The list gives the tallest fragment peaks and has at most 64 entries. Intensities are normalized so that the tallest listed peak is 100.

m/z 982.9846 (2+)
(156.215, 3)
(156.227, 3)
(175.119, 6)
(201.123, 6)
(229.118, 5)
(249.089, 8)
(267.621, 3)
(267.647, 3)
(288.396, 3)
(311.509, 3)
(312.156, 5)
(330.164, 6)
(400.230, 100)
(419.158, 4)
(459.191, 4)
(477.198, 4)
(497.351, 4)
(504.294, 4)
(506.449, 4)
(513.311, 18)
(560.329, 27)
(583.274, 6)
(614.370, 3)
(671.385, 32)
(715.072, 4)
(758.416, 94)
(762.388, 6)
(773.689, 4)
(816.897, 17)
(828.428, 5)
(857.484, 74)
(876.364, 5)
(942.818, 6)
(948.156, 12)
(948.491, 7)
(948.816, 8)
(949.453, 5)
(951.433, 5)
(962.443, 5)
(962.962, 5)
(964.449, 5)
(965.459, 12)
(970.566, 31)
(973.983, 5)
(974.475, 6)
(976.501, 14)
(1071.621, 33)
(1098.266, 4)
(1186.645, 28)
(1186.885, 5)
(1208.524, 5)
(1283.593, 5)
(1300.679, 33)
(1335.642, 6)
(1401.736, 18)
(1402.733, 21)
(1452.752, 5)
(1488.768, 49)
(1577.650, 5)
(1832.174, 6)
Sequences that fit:
* VETM[Oxidation]STNDTIVSGTLPQR (99%)
Error: +1.3 ppm
Intensity explained: 72%
Bonds covered: 15 of 17
From protein: Fatty acid synthase (FASN, P49327)
Protein positions: 2070-2087
Measured neutral mass: 1963.955 Da
Ions assigned: 400.230 (y3), 758.416 (y7), 857.484 (y8), 1488.768 (y14), 1071.621 (y10), 1300.679 (y12), 671.385 (y6), 970.566 (y9), 1186.645 (y11), 1402.733 (y13+i), 1401.736 (y13), 513.311 (y4), 249.089 (int. TM[Oxidation]), 201.123 (a2), 175.119 (y1), 974.475 (prec-NH3²⁺), 330.164 (b3), 229.118 (b2), 312.156 (b3-H2O), 973.983 (prec-H2O²⁺), 459.191 (b4-H2O), 477.198 (b4), 614.370 (y5)

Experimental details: The sample derives from Homo sapiens. Sample details: strain: NB4; material: cells; medium: RPMI-1640; method: label-free nanoLC-MS/MS, Q Exactive, Top10 HCD. The technique used to fragment the peptides was HCD.